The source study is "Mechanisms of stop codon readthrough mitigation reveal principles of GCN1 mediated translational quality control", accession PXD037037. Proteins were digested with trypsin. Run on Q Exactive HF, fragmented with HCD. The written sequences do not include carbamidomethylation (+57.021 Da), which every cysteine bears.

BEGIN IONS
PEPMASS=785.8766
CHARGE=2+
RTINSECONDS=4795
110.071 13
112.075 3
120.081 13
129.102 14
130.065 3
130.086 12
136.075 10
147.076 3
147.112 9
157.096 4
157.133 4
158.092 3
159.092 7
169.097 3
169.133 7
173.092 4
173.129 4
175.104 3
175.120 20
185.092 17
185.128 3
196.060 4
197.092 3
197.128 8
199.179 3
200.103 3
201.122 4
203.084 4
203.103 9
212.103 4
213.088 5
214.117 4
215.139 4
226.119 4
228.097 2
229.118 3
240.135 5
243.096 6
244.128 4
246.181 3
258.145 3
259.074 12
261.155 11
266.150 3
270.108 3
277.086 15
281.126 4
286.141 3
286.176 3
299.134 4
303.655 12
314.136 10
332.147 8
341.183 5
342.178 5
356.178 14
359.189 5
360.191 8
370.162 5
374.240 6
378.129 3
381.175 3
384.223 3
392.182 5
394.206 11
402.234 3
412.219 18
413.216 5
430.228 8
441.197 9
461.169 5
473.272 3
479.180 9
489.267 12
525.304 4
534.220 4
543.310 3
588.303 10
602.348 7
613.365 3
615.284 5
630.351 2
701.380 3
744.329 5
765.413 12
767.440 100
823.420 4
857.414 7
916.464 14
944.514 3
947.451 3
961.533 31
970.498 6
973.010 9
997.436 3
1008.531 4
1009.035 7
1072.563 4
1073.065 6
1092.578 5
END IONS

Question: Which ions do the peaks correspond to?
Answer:
147.11: y(1) +K
261.16: y(2) +N
374.24: y(3) +L
489.27: y(4) +D
602.35: y(5) +L
765.41: y(6) +Y
961.53: y(8) +PV
1092.58: y(9) +M
203.10: b(2) +TT
332.15: b(3) +E
479.18: b(4) +M(ox)
129.10: y(1)-H2O
130.09: y(1)-NH3
244.13: y(2)-NH3
944.51: y(8)-NH3
185.09: b(2)-H2O
314.14: b(3)-H2O
461.17: b(4)-H2O
360.19: internal PVY
392.18: internal YLD
473.27: internal PVYL
588.30: internal PVYLD
136.08: immonium Y

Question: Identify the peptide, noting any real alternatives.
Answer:
- TTEM(ox)MPVYLDLNK | 0.99
Likely interfering peptide: SSAGIDHAEEM(ox)ELLLENYYR [z=3] - y(1) 175.12, y(4) 615.28, y(5) 744.33, y(6) 857.41, y(7) 970.50